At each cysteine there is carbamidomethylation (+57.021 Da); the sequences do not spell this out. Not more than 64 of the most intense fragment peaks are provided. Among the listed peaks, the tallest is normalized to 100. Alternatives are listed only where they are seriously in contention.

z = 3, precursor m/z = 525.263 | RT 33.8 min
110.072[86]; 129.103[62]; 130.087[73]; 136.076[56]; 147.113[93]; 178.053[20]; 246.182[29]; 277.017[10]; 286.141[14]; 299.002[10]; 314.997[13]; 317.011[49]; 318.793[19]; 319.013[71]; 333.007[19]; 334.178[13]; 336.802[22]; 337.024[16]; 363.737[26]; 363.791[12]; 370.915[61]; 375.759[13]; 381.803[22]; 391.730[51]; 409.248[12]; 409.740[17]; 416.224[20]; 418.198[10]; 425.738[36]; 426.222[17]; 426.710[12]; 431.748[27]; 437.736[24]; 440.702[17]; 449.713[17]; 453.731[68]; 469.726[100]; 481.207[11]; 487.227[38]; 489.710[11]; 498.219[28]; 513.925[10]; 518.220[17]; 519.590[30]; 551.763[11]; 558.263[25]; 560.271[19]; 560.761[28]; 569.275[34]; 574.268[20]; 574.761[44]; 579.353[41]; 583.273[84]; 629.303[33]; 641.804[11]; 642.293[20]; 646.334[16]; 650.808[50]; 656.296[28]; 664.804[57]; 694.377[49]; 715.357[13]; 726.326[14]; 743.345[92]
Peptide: QRSDAANHN[+0.9840]GLYVK - 99%
Calculated monoisotopic mass: 1572.7645 Da
Explained intensity: 52%
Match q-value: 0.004
Measured neutral mass: 1572.767 Da
Residues the ladder does not order: Q1-D4, G10-L11
Interpreted peaks:
* 147.113 = y(1) +K
* 246.182 = y(2) +V
* 409.248 = y(3) +Y
* 579.353 = y(5) +GL
* 694.377 = y(6) +N[+0.9840]
* 416.224 = y(7)²⁺ +H
* 487.227 = b(4)
* 558.263 = b(5) +A
* 629.303 = b(6) +A
* 743.345 = b(7) +N
* 440.702 = b(8)²⁺ +H
* 498.219 = b(9)²⁺ +N[+0.9840]
* 583.273 = b(11)²⁺ +GL
* 664.804 = b(12)²⁺ +Y
* 129.103 = y(1)-H2O
* 130.087 = y(1)-NH3
* 489.710 = b(9)-NH3²⁺
* 518.220 = b(10)-NH3²⁺
* 574.268 = b(11)-H2O²⁺
* 574.761 = b(11)-NH3²⁺
* 656.296 = b(12)-NH3²⁺
* 519.590 = precursor-NH3³⁺
* 286.141 = internal N[+0.9840]GL
* 334.178 = internal GLY
* 110.072 = imm(H)
* 136.076 = imm(Y)

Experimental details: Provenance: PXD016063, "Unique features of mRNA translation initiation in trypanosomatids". Species in the dataset: Leishmania tarentolae and Trypanosoma cruzi strain CL Brener. Digestion of the proteins employed trypsin. MS used: Q Exactive.